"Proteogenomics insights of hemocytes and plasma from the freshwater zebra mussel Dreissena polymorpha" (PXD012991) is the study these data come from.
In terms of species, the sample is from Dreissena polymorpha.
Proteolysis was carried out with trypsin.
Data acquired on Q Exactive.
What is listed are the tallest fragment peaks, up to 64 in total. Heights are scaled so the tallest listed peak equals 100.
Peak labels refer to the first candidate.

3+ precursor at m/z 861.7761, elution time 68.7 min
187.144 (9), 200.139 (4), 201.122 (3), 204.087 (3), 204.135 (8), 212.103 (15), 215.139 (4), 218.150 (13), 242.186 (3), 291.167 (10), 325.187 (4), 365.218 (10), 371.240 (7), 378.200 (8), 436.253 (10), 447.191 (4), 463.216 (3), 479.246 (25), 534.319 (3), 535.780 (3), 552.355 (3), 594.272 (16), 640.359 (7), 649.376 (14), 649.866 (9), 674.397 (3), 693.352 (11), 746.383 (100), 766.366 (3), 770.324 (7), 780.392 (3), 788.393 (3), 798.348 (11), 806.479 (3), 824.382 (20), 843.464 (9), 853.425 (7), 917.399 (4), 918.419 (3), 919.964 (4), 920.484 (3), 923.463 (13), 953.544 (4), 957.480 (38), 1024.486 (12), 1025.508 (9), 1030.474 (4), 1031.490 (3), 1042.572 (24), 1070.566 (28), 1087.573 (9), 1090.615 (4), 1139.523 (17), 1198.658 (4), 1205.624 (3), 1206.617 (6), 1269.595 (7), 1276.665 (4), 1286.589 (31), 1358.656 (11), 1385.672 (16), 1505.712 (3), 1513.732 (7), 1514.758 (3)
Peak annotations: 204.135 = y2, 291.167 = y3, 378.200 = y4, 479.246 = y5, 594.272 = y6, 693.352 = y7, 824.382 = y8, 923.463 = y9, 1024.486 = y10, 1139.523 = y11, 1286.589 = y12, 1385.672 = y13, 1025.508 = y19^2, 215.139 = b2, 371.240 = b3, 746.383 = b6, 957.480 = b8, 1070.566 = b9, 535.780 = b9^2, 1198.658 = b10, 649.376 = b11^2, 640.359 = b11-H2O^2, 187.144 = a2, 1042.572 = a9, 201.122 = int(TV), 212.103 = int(PN), 242.186 = int(IK), 325.187 = int(PNI), 447.191 = int(DTVM), 463.216 = int(VFDT), 552.355 = int(PNIKV)
Suggested sequence: TIRYPDPNIKVFDTVMVDTSSGK
Conf.: almost certain, 99%
Modifications: none; Calculated mass: 2582.3050 Da; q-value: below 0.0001; Neutral mass: 2582.306 Da; Stretches of unproven order: T1-I2, P5-D6, P7-N8, G22-K23